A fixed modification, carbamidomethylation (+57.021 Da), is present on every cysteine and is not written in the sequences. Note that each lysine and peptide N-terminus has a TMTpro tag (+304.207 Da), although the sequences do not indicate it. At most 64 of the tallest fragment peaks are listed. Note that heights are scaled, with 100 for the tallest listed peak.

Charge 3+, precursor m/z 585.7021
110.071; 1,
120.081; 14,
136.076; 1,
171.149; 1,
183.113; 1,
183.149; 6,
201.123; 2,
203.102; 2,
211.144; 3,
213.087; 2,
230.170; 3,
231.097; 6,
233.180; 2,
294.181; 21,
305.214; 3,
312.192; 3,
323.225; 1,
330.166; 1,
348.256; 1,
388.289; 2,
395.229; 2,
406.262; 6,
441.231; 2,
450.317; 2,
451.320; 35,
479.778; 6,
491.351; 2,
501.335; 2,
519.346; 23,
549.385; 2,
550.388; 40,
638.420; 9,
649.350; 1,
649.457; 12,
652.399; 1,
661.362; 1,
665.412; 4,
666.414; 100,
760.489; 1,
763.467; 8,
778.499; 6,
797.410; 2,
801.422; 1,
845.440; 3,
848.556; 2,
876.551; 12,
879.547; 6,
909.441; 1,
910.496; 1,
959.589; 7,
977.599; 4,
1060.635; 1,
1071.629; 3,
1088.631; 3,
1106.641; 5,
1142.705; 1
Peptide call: TLFPLTEVVK (almost certain)
Elemental formula: C71[13C]14H141N13[15N]4O21; Matched intensity: 88%; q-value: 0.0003; Taxon: Rattus norvegicus; Observed mass: 1754.084 Da; Order not fixed by the main ion series: none
Identified fragments:
imm F 120.081
internal PL-CO 183.149
internal TE-CO 203.102
internal PL 211.144
internal TE-H2O 213.087
internal TE 231.097
internal PLT-H2O 294.181
whole tag 305.214
internal PLT 312.192
internal TEV 330.166
b1 406.262
internal PLTE 441.231
y1 451.320
a2 491.351
b2-H2O 501.335
b2 519.346
y2 550.388
a3 638.420
y3 649.457
b3 666.414
y4-H2O 760.489
b4 763.467
y4 778.499
a5 848.556
b5 876.551
y5 879.547
b6-H2O 959.589
b6 977.599
b7-H2O 1088.631
b7 1106.641

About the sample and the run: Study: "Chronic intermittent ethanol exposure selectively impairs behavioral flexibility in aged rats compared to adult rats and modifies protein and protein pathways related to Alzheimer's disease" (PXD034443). Organism: Rattus norvegicus. The sample: material: hippocampus; time: aged (70 weeks old at start); tmt mix: ethanol gavage and water gavage rats; fraction: 18. Digestion was done with trypsin. Measurements were performed with Q Exactive HF as the instrument.